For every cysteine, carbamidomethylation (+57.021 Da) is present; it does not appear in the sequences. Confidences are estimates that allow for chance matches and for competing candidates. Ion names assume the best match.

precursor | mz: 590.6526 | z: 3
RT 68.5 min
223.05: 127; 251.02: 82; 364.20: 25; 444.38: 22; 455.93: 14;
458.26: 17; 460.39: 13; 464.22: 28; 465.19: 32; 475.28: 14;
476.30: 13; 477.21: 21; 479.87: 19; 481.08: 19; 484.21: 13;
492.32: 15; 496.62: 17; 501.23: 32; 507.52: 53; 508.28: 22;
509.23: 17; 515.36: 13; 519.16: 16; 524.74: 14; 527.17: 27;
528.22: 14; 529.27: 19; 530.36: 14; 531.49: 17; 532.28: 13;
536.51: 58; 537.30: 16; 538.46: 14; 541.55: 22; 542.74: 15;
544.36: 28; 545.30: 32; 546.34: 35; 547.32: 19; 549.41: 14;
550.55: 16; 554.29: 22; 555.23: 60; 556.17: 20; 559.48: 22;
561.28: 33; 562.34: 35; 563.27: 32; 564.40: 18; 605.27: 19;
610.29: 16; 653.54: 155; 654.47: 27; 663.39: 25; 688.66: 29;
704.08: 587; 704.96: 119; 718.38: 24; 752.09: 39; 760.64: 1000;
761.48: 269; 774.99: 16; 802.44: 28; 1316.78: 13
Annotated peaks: y8++ 444.38, y10++ +IA 536.51, y12++ +YA 653.54, y13++ +T 704.08, y14++ +I 760.64, y14+++ 507.52, b2 +SY 251.02, b3 +I 364.20, b4 +T 465.19, b10++ 555.23, b10-H2O++ 546.34, a2 223.05
ID: SYITYAIALLRGEDGK (90%)
Modifications: none; Error: +0.0 ppm; Share of listed intensity explained: 62%; Bonds covered: 6 of 15; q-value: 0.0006; Measured neutral mass: 1768.936 Da; Residues whose order the peaks leave open: S1-Y2, Y5-A6, I7-A8, R11-K16

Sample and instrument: Organism(s): Trypanosoma cruzi Dm28c. Conditions of this sample: strain: Dm28c; treatment: pull-down bait TcSub2. The protein sample was treated with trypsin for digestion. These spectra were measured on LTQ Orbitrap XL ETD. Fragment masses are of low resolution, good to about 0.5 m/z.